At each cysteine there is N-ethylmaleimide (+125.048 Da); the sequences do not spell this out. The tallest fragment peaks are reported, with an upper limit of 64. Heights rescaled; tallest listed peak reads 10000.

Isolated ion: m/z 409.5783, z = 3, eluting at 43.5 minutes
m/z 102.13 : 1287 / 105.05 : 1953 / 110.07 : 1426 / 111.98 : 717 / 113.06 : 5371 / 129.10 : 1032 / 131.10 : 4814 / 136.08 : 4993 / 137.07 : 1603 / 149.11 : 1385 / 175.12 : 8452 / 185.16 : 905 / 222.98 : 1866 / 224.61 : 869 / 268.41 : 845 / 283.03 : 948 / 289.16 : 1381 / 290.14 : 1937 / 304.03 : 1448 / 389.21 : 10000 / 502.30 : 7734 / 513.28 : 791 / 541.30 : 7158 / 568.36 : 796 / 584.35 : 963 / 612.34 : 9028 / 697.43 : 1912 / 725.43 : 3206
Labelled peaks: 175.12 = y1; 290.14 = y2; 389.21 = y3; 502.30 = y4; 541.30 = b5; 612.34 = b6; 725.43 = b7; 129.10 = a2; 584.35 = a6; 697.43 = a7
Possible peptides:
* VGRIDAILVDR | near certain, 99%
Modified residues: none; Precursor mass error: -1.0 ppm; Intensity explained: 61%; Cleavages seen: 6 of 10; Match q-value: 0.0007; From protein: L-cystine-binding protein TcyJ (tcyJ, P0AEM9); Location: 188-198; Protein's organism: Escherichia coli

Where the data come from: Taxon: Escherichia coli. Recorded for this sample: material: periplasmic proteins; medium: M9 medium; mixed: unlabeled and 15N-labeled cells; fraction: 7. The proteins underwent trypsin digestion. Instrument used: Q Exactive. Fragmentation used: HCD.